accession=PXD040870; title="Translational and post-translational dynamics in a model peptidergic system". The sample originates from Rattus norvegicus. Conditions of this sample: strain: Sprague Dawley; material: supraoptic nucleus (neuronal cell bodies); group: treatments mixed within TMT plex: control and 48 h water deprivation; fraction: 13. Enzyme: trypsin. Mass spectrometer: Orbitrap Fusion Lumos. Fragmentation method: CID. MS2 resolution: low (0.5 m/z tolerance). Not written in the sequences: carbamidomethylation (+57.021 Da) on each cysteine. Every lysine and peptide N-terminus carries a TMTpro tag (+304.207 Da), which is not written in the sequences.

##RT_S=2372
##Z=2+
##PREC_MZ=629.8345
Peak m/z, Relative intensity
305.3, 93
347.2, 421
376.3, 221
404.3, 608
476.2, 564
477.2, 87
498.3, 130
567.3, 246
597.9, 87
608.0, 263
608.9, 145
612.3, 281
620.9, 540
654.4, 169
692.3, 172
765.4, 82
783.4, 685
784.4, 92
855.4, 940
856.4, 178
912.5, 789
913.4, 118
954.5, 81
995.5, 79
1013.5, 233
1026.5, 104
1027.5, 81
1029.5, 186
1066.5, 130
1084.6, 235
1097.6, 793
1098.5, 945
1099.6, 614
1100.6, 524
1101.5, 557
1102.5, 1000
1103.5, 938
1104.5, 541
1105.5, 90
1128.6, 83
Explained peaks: 347.2 = y3; 476.2 = y4; 692.3 = y6; 855.4 = y7; 404.3 = b1; 567.3 = b2; 654.4 = b3; 783.4 = b4; 912.5 = b5; 1013.5 = b6; 1084.6 = b7; 765.4 = b4-H2O; 995.5 = b6-H2O; 1066.5 = b7-H2O; 376.3 = a1; 620.9 = p-H2O 2+; 477.2 = y4 M+1; 784.4 = b4 M+1; 856.4 = y7 M+1; 913.4 = b5 M+1
Candidate peptides:
1. VYSEETAR [0.99]
Calculated mass: 1257.6526 Da
Matched intensity: 47%
Bonds covered: 7 of 7
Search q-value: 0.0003
Source protein: NAC alpha domain containing (Nacad, A0ABK0L8A8)
Residues: 1282-1289
Stretches of unproven order: none